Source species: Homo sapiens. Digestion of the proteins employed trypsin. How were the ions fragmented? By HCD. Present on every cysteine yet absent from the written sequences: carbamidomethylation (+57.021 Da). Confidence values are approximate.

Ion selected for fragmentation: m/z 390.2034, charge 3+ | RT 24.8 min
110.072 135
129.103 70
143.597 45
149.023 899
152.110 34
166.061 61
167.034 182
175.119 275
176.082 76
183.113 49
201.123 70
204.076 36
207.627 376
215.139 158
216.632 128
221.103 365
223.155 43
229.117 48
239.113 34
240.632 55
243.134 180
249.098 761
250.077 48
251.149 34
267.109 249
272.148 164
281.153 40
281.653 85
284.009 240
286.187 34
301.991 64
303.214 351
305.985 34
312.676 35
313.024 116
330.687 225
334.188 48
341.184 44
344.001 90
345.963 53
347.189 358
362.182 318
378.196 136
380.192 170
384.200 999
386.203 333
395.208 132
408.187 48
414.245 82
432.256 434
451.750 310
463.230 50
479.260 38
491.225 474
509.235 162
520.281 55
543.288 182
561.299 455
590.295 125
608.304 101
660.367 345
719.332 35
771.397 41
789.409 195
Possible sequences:
  EHIEVEEKR (0.99)
Monoisotopic mass: 1167.5884 Da
Error: -0.0 ppm
Protein's organism: Homo sapiens
Measured neutral mass: 1167.588 Da
Order not fixed by the main ion series: none
Ion assignments: immonium H at 110.072, y2-17(2+) at 143.597, y2(2+) at 152.110, y1 at 175.119, EV-28 internal at 201.123, y3-18(2+) at 207.627, IE-28 internal at 215.139, y3(2+) at 216.632, HI-28 internal at 223.155, EV internal at 229.117, a2 at 239.113, IE internal at 243.134, b2-18 at 249.098, HI internal at 251.149, b2 at 267.109, y4-18(2+) at 272.148, y4(2+) at 281.153, y2-17 at 286.187, y2 at 303.214, y5(2+) at 330.687, y8(3+) at 347.189, b3-18 at 362.182, b3 at 380.192, precursor-18(3+) at 384.200, y6-18(2+) at 386.203, y6(2+) at 395.208, y3-18 at 414.245, y3 at 432.256, y7(2+) at 451.750, HIEV internal at 479.260, b4-18 at 491.225, b4 at 509.235, y8(2+) at 520.281, y4-18 at 543.288, y4 at 561.299, b5-18 at 590.295, b5 at 608.304, y5 at 660.367, b6-18 at 719.332, y6-18 at 771.397, y6 at 789.409